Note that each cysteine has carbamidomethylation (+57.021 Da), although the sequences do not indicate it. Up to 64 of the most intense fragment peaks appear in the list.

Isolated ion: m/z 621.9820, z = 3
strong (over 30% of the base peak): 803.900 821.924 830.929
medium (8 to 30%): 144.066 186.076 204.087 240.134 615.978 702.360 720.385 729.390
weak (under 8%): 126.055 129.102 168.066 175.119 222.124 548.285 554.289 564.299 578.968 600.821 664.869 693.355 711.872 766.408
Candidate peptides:
#1 EKPT(hexnac)REVQEVS(hexnac)R (confidence 0.35)
#2 another sequence or form (confidence 0.65)
Assignments:
y(1) 175.119
b(2)-18 240.134
y(3) 564.299
y(11)^3 578.968
precursor-18^3 615.978
y(4) 693.355
y(10)^2 803.900

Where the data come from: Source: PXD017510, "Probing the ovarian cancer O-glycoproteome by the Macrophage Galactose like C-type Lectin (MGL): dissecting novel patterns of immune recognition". The sample was obtained from Homo sapiens. Experimental condition: strain: SKOV-3; material: total cell lysate; genotype: COSMC knockout (SimpleCell); medium: McCoy's 5a with 10% fetal calf serum; health: ovarian cancer; extract: VVA lectin weak affinity chromatography Tn-glycopeptide enrichment. Enzyme used for proteolysis: trypsin. Mass spectrometer Orbitrap Fusion, fragmentation HCD.